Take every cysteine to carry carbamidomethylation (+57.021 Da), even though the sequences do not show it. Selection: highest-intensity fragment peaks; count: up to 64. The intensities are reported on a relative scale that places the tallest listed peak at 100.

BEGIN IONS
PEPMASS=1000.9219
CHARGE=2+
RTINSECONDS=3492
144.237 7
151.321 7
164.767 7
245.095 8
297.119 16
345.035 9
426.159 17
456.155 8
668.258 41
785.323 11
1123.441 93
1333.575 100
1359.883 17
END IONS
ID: [Gln->pyro-Glu]-QNAENQPLPDEEDDEFK
Certainty: strong
Error: +0.5 ppm
Bonds covered: 4 of 16
From protein: GTP-binding nuclear protein (ran_A14, Q3SDI8)
Position in protein: 204-220
Organism: Paramecium tetraurelia
Order taken from the database: Q1-A3, N5-Q6, P7-L8, P9-K17
Fragment ions: 297.119 b3+, 426.159 b4+, 668.258 b6+, 1123.441 y9+, 1333.575 y11+

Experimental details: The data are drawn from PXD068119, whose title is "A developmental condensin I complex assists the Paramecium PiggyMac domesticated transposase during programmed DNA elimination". The sample derives from Paramecium tetraurelia. Enzyme used for proteolysis: trypsin. The measurements were made on timsTOF Pro 2.